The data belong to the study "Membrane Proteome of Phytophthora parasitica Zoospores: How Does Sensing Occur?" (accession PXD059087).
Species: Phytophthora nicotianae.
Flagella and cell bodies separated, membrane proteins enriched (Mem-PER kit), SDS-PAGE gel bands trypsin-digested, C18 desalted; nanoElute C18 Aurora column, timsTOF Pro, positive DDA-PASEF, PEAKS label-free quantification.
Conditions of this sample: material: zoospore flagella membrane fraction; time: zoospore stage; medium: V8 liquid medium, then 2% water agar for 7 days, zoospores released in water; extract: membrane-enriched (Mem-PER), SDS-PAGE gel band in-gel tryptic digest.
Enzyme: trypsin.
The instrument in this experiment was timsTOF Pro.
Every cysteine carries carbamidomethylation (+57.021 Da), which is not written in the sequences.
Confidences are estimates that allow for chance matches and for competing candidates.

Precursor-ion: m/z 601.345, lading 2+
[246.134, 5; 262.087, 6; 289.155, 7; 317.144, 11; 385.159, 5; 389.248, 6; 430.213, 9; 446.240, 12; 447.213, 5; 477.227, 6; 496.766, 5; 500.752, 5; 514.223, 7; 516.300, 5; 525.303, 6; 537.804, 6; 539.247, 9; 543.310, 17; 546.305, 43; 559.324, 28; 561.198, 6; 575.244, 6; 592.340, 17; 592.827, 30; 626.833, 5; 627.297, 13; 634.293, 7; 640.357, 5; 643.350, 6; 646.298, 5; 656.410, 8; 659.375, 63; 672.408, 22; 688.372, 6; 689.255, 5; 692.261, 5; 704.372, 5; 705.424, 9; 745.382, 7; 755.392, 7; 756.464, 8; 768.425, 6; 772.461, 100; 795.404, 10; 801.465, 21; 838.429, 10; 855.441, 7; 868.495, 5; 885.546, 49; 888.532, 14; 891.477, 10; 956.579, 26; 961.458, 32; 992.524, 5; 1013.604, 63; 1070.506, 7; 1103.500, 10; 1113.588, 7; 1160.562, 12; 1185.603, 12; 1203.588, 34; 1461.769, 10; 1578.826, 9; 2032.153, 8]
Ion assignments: {"y7": 772.461, "y6": 659.375, "y10": 1013.604, "y8": 885.546, "p-17(2+)": 592.827, "y9": 956.579, "b6": 543.310, "p-18(2+)": 592.340, "b4": 317.144, "b7": 656.410, "b6-18": 525.303}
Likeliest peptide: STGAILLVANDK
Estimated confidence: 99%
Modified residues: none; Monoisotopic mass: 1200.6714 Da; Matched intensity: 42%; Stretches of unproven order: S1-T2, V8-K12